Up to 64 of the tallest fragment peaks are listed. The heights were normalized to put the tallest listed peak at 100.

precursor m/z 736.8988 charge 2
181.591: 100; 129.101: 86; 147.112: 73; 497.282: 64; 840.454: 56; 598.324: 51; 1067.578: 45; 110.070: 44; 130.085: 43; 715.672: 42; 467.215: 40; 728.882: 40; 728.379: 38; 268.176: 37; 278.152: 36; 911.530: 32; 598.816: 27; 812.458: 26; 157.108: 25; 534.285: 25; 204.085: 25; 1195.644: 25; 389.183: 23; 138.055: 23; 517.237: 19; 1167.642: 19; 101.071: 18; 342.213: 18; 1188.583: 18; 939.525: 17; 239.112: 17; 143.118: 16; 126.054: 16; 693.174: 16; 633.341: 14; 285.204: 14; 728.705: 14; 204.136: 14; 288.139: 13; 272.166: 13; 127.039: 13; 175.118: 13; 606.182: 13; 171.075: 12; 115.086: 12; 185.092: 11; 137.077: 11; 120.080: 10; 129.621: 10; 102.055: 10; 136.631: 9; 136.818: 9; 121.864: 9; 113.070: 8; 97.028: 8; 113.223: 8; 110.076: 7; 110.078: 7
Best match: RKPDTIEVQQMK, probability 99%
Elemental formula: C62H109N19O20S; Share of listed intensity explained: 55%; Measured neutral mass: 1471.783 Da; Residues the ladder does not order: R1-K2, P3-D4, I6-E7
Identified fragments: 147.112 y1, 278.152 y2, 633.341 y5, 1188.583 y10, 285.204 b2, 497.282 b4, 598.324 b5, 840.454 b7, 939.525 b8, 1067.578 b9, 1195.644 b10, 129.101 y1-18, 130.085 y1-17, 389.183 y3-17, 517.237 y4-17, 268.176 b2-17, 812.458 a7, 911.530 a8, 1167.642 a10, 728.379 precursor-17^2+, 101.071 imm(Q), 102.055 imm(E), 728.882 precursor-17^2+ 13C

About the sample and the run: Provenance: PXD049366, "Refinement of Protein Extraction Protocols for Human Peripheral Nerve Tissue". Origin (species): Homo sapiens. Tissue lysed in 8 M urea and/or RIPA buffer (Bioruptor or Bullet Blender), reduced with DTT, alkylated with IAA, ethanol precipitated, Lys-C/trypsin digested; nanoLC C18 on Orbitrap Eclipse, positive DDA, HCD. Cleavage enzyme: trypsin. Run on Orbitrap Eclipse, fragmented with HCD.